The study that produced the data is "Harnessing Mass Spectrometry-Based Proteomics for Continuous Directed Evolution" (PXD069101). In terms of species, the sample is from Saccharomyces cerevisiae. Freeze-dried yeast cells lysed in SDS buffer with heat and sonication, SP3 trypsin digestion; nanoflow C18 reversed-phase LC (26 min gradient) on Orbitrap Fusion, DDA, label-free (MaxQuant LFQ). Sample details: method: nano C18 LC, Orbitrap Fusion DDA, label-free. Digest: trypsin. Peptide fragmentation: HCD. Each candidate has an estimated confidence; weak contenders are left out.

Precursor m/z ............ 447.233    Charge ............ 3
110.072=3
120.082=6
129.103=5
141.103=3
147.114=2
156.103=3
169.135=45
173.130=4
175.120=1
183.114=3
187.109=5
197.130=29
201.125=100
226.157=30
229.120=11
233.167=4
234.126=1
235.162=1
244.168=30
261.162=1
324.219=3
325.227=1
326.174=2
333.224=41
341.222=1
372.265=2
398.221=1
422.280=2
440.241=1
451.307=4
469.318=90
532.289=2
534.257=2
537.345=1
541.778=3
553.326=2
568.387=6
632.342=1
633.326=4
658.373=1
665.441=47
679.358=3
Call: GSISAEHGIGFHK
Confidence: 90%
Modifications: none
Elemental formula: C59H90N18O18
Backbone bonds with an ion: 4 of 12
Species: Saccharomyces cerevisiae
Order not fixed by the main ion series: G1-I3, S4-E6, G8-H12
Explained peaks: 147.114 [y1], 658.373 [y6], 398.221 [y7++], 541.778 [y10++], 129.103 [y1-H2O], 633.326 [y12-NH3++], 110.072 [immonium H], 120.082 [immonium F]